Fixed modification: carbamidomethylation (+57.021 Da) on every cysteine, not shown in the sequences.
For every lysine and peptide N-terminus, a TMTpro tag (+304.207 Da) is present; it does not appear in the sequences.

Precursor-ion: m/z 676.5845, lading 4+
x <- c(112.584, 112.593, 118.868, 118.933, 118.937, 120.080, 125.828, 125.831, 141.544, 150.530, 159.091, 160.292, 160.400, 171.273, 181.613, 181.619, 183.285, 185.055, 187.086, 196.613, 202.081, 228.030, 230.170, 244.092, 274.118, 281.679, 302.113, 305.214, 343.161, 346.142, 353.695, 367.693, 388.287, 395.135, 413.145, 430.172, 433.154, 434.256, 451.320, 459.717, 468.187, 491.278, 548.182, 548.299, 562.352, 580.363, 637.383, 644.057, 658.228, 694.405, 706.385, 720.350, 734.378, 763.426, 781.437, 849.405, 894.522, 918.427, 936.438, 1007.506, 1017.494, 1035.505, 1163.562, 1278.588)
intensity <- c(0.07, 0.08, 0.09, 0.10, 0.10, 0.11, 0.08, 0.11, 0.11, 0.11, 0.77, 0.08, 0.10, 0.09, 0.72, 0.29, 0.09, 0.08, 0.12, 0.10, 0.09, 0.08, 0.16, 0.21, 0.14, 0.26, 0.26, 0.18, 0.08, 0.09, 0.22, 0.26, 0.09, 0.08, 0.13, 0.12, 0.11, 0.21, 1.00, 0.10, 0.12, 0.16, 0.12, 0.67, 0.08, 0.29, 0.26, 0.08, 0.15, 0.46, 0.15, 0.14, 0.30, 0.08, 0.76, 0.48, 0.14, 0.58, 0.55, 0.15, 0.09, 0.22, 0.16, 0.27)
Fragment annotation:
451.320 → y(1)
159.091 → imm W
781.437 → y(5)
548.299 → b(3)
918.427 → b(6)-H2O
936.438 → b(6)
849.405 → b(5)
694.405 → y(4)
734.378 → b(4)
580.363 → y(2)
1278.588 → b(9)
281.679 → y(2)-H2O²⁺
302.113 → WD internal
637.383 → y(3)
1035.505 → b(7)
244.092 → QD internal
434.256 → b(1)
305.214 → whole tag
491.278 → b(2)
1163.562 → b(8)
706.385 → a(4)
1007.506 → a(7)
894.522 → y(6)
274.118 → WD-CO internal
430.172 → QDW internal
548.182 → DWMD internal
433.154 → DWM internal
202.081 → SGG internal
1017.494 → b(7)-H2O
346.142 → MDV internal
562.352 → y(2)-H2O
343.161 → VQD internal
763.426 → y(5)-H2O
Peptide call: EGGWDSVQDWMDVLSGGEK
Match confidence: 0.99
Error: -2.0 ppm
Neutral mass: 2702.309 Da
Stretches of unproven order: W10-V13

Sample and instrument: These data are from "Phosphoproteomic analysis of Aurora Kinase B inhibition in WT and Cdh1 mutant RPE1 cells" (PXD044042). Sample organism: Homo sapiens. Experimental condition: strain: RPE1; material: cells; tmt mix: wild type and Cdh1 mutant, barasertib and untreated. The digest was prepared with trypsin. Spectra were acquired by HCD fragmentation; the instrument was Orbitrap Eclipse.